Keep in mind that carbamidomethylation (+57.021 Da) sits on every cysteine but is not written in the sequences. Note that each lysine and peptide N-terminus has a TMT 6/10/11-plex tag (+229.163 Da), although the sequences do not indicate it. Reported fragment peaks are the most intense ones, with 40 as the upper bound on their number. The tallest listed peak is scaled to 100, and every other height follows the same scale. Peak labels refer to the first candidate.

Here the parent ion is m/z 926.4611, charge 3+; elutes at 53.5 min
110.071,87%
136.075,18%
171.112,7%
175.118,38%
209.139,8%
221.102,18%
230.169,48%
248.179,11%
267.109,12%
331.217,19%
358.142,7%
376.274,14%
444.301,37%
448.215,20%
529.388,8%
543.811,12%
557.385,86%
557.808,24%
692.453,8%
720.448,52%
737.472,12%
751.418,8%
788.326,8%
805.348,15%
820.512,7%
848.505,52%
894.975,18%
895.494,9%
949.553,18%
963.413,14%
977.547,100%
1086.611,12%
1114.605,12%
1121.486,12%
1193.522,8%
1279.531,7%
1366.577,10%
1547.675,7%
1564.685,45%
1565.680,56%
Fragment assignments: 110.071 = immonium H | 136.075 = immonium Y | 175.118 = y1 | 230.169 = whole tag | 267.109 = internal EH | 331.217 = b1 | 358.142 = internal PME | 444.301 = b2 | 448.215 = y4 | 529.388 = a3 | 557.385 = b3 | 557.808 = b7²⁺ | 692.453 = a4 | 720.448 = b4 | 788.326 = y7-NH3 | 805.348 = y7 | 820.512 = a5 | 848.505 = b5 | 949.553 = a6 | 963.413 = y9 | 977.547 = b6 | 1086.611 = a7 | 1114.605 = b7 | 1121.486 = y11 | 1366.577 = y14 | 1564.685 = y16 | 1565.680 = y16 isotope
Possible sequences:
1. TLLYQEHVPTSSASAGTPMEASDR (prob. 99%)
Modifications: only the fixed ones
Molecular formula: C115[13C]4H190N31[15N]O42S
Precursor mass error: +2.7 ppm
Protein match: Serine/threonine-protein kinase WNK2 (Wnk2, Q3UH66)
Residues: 1514-1537
Observed mass: 2776.361 Da

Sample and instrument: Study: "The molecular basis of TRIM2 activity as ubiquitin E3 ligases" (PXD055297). Organisms in this study: Homo sapiens and Mus musculus. The sample: method: TMT isobaric labelling, high pH reversed-phase fractionation, nanoLC-MS/MS DDA; fraction: fraction 11. Cleaved with trypsin. Ions fragmented via HCD.